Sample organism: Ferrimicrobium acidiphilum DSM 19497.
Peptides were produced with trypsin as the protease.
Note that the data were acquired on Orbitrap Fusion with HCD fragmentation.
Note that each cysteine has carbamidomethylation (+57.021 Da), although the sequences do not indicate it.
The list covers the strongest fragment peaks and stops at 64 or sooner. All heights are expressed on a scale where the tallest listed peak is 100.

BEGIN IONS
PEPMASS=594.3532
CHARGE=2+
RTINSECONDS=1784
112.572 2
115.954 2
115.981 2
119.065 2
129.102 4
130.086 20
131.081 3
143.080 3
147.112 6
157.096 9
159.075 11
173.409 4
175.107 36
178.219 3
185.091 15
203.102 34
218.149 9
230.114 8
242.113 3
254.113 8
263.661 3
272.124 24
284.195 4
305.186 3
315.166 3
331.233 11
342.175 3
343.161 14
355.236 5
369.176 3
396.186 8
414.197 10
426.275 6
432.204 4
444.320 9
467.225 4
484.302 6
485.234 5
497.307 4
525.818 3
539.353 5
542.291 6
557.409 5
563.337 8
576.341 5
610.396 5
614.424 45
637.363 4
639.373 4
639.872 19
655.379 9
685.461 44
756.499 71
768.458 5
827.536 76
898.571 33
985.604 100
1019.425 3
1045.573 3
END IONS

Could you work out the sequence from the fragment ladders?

The 2+ precursor ion, m/z 594.3532, has neutral mass 1186.692 Da.

y ions, from the C-terminus, starting at water plus a proton (19.018):
y1 147.112: +128.094 = K
y2 218.149: +71.037 = A
y3 331.233: +113.084 = L/I
y4 444.320: +113.087 = L/I
y5 557.409: +113.089 = L/I
y6 614.424: +57.015 = G
y7 685.461: +71.037 = A
y8 756.499: +71.038 = A
y9 827.536: +71.037 = A
y10 898.571: +71.035 = A
y11 985.604: +87.033 = S
Subtract the last y ion from the whole peptide (MH+): 202.10 = a gap that could be A + M, or T + T

In the b series, reading runs from the N-terminus and begins at a proton (1.007):
b2 203.102: +202.095 = a gap that could be A + M, or T + T
b? 432.204: +229.102 = a gap that could be Q + T

Reading, N- to C-terminus: <gap 202.095>SAAAAGLLLAK (unresolved stretches are given as masses). L = Leu or Ile.

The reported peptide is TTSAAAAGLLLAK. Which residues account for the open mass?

TT weighs 202.095, for the gap of 202.095.
Total: 1186.692 Da calculated, 1186.692 Da from the precursor.

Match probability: 0.99
Fragment assignments: 985.60 (y11+), 827.54 (y9+), 756.50 (y8+), 614.42 (y6+), 685.46 (y7+), 175.11 (a2+), 203.10 (b2+), 898.57 (y10+), 272.12 (b3-H2O+), 130.09 (y1-NH3+), 185.09 (b2-H2O+), 343.16 (b4-H2O+), 159.08 (SA internal), 331.23 (y3+), 414.20 (b5-H2O+), 444.32 (y4+), 218.15 (y2+), 230.11 (SAA internal), 147.11 (y1+), 484.30 (y11-H2O++), 355.24 (AGLL internal), 485.23 (b6-H2O+), 557.41 (y5+), 432.20 (b5+), 284.20 (GLL internal), 129.10 (y1-H2O+), 131.08 (SA-CO internal), 143.08 (AA internal)